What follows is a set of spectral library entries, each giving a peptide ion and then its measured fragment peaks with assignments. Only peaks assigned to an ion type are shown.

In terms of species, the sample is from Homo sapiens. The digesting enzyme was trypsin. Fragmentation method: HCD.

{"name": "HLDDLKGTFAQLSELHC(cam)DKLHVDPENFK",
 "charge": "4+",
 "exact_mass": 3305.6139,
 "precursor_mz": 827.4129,
 "peaks": [[110.071, 100, "immonium H"], [120.081, 81, "immonium F"], [129.102, 59, "y1-18"], [130.087, 21, "y1-17"], [147.113, 32, "y1"], [223.155, 44, "a2"], [251.151, 63, "b2"], [294.181, 14, "y2"], [341.148, 9, "internal PEN"], [366.176, 12, "b3"], [408.226, 13, "y3"], [481.207, 22, "b4"], [493.236, 8, "y8(2+)"], [594.290, 24, "b5"], [613.818, 7, "b11(2+)"], [634.320, 100, "y5"], [662.332, 13, "y11-18(2+)"], [749.349, 20, "y6"], [848.425, 9, "y7"], [876.437, 11, "y14(2+)"], [968.453, 13, "y8-17"], [975.457, 8, "y16-18(2+)"], [984.469, 12, "y16(2+)"], [984.972, 23, "y16(2+) iso1"], [985.471, 43, "y8"], [1032.487, 9, "b18-17(2+)"], [1098.552, 16, "b10"], [1226.635, 9, "b11"]]}
Confidence: 0.99

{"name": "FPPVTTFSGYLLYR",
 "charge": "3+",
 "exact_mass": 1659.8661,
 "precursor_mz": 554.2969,
 "peaks": [[120.081, 100, "immonium F"], [136.076, 87, "immonium Y"], [175.120, 24, "y1"], [199.180, 33, "internal LL-28"], [227.175, 26, "internal LL"], [338.181, 19, "y2"], [451.265, 53, "y3"], [564.349, 47, "y4"], [727.407, 21, "y5"], [784.441, 29, "y6"], [871.465, 43, "y7"]]}
Confidence: 0.99